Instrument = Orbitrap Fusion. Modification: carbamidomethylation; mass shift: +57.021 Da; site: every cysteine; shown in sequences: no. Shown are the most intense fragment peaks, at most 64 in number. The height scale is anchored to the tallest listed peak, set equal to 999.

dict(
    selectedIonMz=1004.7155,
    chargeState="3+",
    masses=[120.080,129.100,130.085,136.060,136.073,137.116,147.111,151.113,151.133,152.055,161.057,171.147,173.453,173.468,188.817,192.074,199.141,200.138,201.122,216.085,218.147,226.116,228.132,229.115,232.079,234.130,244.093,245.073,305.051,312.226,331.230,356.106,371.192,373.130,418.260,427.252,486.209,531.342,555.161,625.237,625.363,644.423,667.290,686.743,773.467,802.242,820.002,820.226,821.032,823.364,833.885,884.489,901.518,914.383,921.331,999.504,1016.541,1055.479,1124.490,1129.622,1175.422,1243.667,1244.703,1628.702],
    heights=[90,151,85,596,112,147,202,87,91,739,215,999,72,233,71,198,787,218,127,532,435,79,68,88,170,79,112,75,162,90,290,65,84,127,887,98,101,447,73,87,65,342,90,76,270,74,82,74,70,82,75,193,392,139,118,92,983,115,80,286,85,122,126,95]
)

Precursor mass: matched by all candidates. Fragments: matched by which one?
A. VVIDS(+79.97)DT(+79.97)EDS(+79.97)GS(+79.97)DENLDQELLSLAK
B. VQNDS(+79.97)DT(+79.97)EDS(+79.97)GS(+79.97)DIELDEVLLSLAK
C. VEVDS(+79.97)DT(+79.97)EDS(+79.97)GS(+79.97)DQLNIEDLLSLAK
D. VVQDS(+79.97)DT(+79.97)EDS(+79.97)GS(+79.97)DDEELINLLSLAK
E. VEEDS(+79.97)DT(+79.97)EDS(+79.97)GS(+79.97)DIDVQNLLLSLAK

A

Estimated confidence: 0.99
Assigned peaks: y1-H2O at 129.100, y1-NH3 at 130.085, y1 at 147.111, a2 at 171.147, b2 at 199.141, y2-H2O at 200.138, y2-NH3 at 201.122, y2 at 218.147, internal NL at 228.132, internal ID at 229.115, internal EN at 244.093, internal ED at 245.073, b3 at 312.226, y3 at 331.230, internal QEL at 371.192, internal DQE at 373.130, y4 at 418.260, b4 at 427.252, internal LDQE at 486.209, y5 at 531.342, y6 at 644.423, y7 at 773.467, y8-NH3 at 884.489, y8 at 901.518, y9 at 1016.541, y10 at 1129.622, y11 at 1243.667